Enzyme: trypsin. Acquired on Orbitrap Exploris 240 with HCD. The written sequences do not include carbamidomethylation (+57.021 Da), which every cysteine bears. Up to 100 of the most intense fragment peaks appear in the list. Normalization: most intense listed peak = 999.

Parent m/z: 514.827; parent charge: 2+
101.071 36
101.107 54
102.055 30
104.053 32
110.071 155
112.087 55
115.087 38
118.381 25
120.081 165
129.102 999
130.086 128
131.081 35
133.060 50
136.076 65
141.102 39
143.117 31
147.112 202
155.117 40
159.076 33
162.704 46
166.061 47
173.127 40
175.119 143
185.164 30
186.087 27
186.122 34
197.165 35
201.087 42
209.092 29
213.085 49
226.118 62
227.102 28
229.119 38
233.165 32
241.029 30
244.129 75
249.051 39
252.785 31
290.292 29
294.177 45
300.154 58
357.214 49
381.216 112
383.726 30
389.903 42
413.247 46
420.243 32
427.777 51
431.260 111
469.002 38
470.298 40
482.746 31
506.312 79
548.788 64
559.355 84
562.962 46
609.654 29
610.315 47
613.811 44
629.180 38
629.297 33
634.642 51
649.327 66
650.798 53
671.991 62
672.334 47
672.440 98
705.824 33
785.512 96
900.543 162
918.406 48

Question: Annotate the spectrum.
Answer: [(147.112, "y1"), (431.260, "y4"), (559.355, "y5"), (672.440, "y6"), (785.512, "y7"), (900.543, "y8"), (244.129, "b2"), (357.214, "b3"), (470.298, "b4"), (129.102, "y1-H2O"), (130.086, "y1-NH3"), (413.247, "y4-H2O"), (226.118, "b2-H2O"), (227.102, "b2-NH3"), (383.726, "b7-NH3++"), (101.107, "a1"), (506.312, "p-NH3++")]

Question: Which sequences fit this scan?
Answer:
* KDLLKANVK, probability 99%

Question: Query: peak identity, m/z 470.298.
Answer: m/z: 470.298 | Ion: b4 | Description: the first 4 residues (KDLL), charge 1+

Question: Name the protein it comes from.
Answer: Malate dehydrogenase, cytoplasmic (MDH1, P40925), residues 99 to 107.

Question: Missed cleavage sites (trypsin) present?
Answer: Number missed: 2, directly after K1 and K5.